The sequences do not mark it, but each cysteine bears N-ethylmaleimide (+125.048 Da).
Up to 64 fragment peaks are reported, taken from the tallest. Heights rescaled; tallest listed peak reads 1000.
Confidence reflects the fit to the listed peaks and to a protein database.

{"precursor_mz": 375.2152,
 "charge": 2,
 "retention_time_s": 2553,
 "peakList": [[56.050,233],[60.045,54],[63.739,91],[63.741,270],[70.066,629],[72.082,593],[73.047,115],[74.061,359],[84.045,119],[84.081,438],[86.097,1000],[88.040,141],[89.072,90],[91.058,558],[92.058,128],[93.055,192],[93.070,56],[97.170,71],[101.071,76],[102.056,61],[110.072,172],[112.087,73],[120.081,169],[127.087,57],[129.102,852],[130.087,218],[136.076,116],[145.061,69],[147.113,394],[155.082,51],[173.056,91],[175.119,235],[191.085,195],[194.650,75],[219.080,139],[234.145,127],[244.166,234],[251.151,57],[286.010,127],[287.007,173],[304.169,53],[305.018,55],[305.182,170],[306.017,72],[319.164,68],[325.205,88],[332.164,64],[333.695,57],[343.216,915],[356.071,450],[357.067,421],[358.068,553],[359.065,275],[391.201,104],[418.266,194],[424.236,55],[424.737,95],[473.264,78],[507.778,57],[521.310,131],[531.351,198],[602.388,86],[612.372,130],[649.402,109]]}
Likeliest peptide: M[+15.9949]ALLASK, probability 0.99
Cleavages seen: 6 of 6 | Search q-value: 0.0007 | Source protein: Gp150, isoform D (Gp150, Q8MLT4) | Location: 1030-1036 | Organism: Drosophila melanogaster | Precursor neutral mass: 748.416 Da
Assigned peaks:
* 60.045 = imm(S)
* 84.081 = imm(K-NH3)
* 86.097 = imm(L/I)
* 129.102 = y1-H2O
* 130.087 = y1-NH3
* 147.113 = y1
* 155.082 = b2-CH4SO
* 191.085 = a2
* 219.080 = b2
* 234.145 = y2
* 304.169 = a3
* 305.182 = y3
* 332.164 = b3
* 343.216 = precursor-CH4SO++
* 418.266 = y4
* 531.351 = y5
* 602.388 = y6

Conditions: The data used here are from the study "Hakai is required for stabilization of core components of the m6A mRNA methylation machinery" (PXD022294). Species of origin: Drosophila melanogaster. Recorded for this sample: strain: S2R+; material: cells; genotype: control knockdown (lacZ dsRNA). Protease: trypsin. Fragmentation was carried out by HCD, with Q Exactive Plus as the instrument.